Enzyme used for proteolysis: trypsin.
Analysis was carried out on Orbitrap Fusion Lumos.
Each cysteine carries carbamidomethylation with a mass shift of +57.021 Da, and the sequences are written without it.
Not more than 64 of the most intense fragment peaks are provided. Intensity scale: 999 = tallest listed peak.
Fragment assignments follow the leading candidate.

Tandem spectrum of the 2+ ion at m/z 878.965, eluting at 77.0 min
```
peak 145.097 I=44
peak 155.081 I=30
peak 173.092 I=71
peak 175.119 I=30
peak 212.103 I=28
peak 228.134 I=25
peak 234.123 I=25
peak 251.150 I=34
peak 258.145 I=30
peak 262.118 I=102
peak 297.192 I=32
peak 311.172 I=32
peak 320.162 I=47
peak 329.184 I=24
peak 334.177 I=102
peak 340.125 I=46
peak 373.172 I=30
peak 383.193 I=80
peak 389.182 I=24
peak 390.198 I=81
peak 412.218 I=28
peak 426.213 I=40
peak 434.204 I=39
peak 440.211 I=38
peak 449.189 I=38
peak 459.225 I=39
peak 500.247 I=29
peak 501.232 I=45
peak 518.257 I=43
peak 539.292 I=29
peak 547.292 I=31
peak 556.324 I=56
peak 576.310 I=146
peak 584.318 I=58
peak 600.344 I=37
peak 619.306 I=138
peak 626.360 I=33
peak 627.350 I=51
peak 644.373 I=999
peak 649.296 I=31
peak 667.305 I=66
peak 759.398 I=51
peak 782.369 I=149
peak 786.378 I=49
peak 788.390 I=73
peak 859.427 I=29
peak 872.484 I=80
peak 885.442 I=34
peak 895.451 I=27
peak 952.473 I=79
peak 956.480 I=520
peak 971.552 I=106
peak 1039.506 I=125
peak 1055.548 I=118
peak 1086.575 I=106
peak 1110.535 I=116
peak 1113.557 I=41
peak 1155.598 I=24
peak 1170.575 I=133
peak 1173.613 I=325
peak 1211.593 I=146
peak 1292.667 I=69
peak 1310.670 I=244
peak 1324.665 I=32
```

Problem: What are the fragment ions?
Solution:
644.373	y6
1173.613	y11
1310.670	y12
971.552	y9
1086.575	y10
334.177	b3
872.484	y8
1292.667	y12-18
584.318	b5
556.324	a5
759.398	y7
627.350	y6-17
786.378	b7
340.125	int. HSD
1113.557	b10
251.150	int. IH
885.442	b8
626.360	y6-18
175.119	y1
1155.598	y11-18

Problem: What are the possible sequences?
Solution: LGYIHSDVLDPTLTGR - high, 99%
Looks chimeric with: TAFNLTASGIYTQNEK, charge 2, m/z 879.44; its peaks: b2 173.092, b3 320.162, y3 390.198, b4 434.204, y4 518.257, y5 619.306, y6 782.369, y7 895.451, y8 952.473, y9 1039.506, y10 1110.535, y11 1211.593